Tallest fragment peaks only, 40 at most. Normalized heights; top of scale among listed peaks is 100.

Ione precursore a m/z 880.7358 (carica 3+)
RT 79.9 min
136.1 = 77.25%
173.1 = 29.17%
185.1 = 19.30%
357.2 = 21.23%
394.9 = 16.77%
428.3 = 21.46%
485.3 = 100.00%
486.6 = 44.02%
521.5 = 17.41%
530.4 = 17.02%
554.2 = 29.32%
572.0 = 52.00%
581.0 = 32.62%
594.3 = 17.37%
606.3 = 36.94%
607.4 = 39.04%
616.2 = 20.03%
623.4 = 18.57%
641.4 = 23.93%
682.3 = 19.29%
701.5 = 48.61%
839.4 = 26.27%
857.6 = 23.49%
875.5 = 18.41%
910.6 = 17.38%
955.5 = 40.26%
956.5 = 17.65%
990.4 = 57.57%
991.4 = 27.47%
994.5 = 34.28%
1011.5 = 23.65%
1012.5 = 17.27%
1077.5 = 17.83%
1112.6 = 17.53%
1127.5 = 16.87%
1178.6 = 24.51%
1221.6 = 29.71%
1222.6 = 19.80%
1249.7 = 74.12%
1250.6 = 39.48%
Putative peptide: RSIAGTDSSDSTAYTTASESS[+79.9663]PQLK [0.75]; RSIAGTDSSDSTAYTTASES[+79.9663]SPQLK [0.20]; RSIAGTDSSDSTAYTTAS[+79.9663]ESSPQLK [0.05]
The fragments leave the site open.
Observed mass: 2639.186 Da
Identified fragments for the leading candidate: Imm-Y at 136.1; b(3) at 357.2; b(8) 2+ at 394.9; b(4) at 428.3; y(4) or b(5) at 485.3; b(12)-H2O 2+ at 581.0; b(13)-H2O 2+ at 616.2; y(6)-H3PO4 at 641.4; b(7) at 701.5; b(9) at 875.5; y(8) at 955.5; y(8) 13C at 956.5; b(10) at 990.4; b(10) 13C at 991.4; b(11) at 1077.5; y(10) at 1127.5; b(12) at 1178.6; b(13) at 1249.7; b(13) 13C at 1250.6

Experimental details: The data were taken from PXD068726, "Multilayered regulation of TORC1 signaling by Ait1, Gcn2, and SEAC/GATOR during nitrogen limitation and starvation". Material from Saccharomyces cerevisiae was analysed. The proteins underwent trypsin digestion. The mass spectrometer used for acquisition was Orbitrap Fusion Lumos. Low-resolution MS/MS; allow 0.5 m/z on fragment masses.